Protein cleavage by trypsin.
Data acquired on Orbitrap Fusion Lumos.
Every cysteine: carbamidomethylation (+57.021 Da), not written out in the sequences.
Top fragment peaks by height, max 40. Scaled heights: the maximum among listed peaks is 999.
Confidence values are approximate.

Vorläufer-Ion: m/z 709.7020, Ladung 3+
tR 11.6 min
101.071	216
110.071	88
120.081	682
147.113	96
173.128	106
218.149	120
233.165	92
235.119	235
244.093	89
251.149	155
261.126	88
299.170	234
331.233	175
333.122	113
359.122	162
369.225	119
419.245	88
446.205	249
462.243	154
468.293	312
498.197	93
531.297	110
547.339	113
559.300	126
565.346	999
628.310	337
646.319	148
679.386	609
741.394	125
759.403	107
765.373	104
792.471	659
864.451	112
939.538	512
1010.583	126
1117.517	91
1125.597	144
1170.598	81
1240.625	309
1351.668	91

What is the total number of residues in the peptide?
Residue count: 19.

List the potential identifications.
LGQM(ox)LSIQDDAFINPHLAK, probability 0.99

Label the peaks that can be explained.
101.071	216 [imm Q]
110.071	88 [imm H]
120.081	682 [imm F]
147.113	96 [y1]
173.128	106 [unassigned]
218.149	120 [y2]
233.165	92 [unassigned]
235.119	235 [PH internal]
244.093	89 [QD internal]
251.149	155 [HL internal]
261.126	88 [M(ox)L internal]
299.170	234 [b3]
331.233	175 [y3]
333.122	113 [GQM(ox) internal]
359.122	162 [QDD internal]
369.225	119 [unassigned]
419.245	88 [unassigned]
446.205	249 [b4]
462.243	154 [INPH internal]
468.293	312 [y4]
498.197	93 [unassigned]
531.297	110 [unassigned]
547.339	113 [unassigned]
559.300	126 [unassigned]
565.346	999 [y5]
628.310	337 [b6-H2O]
646.319	148 [b6]
679.386	609 [y6]
741.394	125 [y13++]
759.403	107 [b7]
765.373	104 [unassigned]
792.471	659 [y7]
864.451	112 [unassigned]
939.538	512 [y8]
1010.583	126 [y9]
1117.517	91 [b10]
1125.597	144 [y10]
1170.598	81 [unassigned]
1240.625	309 [y11]
1351.668	91 [y12-NH3]

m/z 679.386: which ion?
m/z 679.386 represents y6, namely the last 6 residues (NPHLAK), charge 1+.

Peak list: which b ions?
b3, b4, b6, b7 and b10.

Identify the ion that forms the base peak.
m/z 565.346 is identified as y5, representing the last 5 residues (PHLAK), charge 1+.

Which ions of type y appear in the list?
y1, y2, y3, y4, y5, y6, y7, y8, y9, y10, y11 and y13.